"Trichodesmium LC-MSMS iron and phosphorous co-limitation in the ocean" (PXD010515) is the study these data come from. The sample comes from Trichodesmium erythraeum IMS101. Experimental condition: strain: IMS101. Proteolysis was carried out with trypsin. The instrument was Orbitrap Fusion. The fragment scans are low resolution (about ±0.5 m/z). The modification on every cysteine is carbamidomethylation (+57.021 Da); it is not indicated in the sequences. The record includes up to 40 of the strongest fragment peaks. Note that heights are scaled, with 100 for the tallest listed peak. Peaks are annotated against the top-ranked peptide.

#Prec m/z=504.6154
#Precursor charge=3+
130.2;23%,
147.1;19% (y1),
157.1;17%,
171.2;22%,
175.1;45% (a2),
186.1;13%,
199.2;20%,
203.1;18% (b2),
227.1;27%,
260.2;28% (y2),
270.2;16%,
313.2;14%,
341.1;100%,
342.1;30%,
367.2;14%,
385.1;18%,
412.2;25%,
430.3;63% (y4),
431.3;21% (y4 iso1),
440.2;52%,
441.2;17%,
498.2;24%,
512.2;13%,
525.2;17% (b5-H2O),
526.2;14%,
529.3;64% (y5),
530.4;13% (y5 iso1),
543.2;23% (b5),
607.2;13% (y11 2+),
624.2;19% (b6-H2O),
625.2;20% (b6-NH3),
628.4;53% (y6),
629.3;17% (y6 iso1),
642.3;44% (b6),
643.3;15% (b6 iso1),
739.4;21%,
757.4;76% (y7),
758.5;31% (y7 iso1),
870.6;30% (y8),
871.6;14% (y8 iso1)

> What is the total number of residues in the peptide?
Peptide length = 14 residues.

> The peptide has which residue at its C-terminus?
Residue: lysine (K).

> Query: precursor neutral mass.
Evaluating 3 × (m/z − 1.00728) gives 1510.824 Da.

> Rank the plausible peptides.
DSPENVLEVVGILK
Confidence in the match: 0.99
Lower-ranked matches: -

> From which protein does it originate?
CO2 hydration protein (Tery_0347, Q119K6), residues 29 to 42.

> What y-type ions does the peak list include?
y1, y2, y4, y5, y6, y7, y8 and y11.